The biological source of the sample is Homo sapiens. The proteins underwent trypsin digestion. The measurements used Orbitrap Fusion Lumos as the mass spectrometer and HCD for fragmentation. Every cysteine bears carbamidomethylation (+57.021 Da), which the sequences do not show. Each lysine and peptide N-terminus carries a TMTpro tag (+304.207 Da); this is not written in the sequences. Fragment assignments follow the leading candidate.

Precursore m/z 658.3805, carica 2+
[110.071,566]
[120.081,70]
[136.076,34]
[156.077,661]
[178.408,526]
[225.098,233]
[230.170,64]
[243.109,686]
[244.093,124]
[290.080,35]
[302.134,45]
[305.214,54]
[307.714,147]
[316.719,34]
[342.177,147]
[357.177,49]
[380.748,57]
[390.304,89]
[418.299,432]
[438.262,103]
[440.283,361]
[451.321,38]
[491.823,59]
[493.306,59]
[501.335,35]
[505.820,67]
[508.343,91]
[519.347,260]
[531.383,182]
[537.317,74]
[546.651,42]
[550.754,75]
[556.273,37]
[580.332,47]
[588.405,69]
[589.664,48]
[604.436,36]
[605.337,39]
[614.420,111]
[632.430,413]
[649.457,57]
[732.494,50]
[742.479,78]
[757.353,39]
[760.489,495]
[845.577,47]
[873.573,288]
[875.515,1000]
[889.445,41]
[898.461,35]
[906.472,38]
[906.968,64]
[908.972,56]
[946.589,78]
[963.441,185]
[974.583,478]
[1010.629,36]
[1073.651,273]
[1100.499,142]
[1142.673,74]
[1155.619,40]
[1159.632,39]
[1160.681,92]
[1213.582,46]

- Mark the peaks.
  110.071 = immonium H; 156.077 = y1; 225.098 = y2-H2O; 243.109 = y2; 244.093 = int(QD); 305.214 = cleaved tag; 342.177 = y3; 357.177 = int(LQD); 390.304 = a1; 418.299 = b1; 501.335 = b2-H2O; 519.347 = b2; 556.273 = y5; 604.436 = a3; 614.420 = b3-H2O; 632.430 = b3; 732.494 = a4; 742.479 = b4-H2O; 760.489 = b4; 875.515 = b5; 898.461 = y8; 946.589 = a6; 974.583 = b6; 1073.651 = b7; 1142.673 = b8-H2O; 1160.681 = b8

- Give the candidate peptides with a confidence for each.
  ITLQDVVSH
Confidence: high, 99%

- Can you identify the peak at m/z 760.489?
  It is b4 at m/z 760.489: the first 4 residues (ITLQ), charge 1+.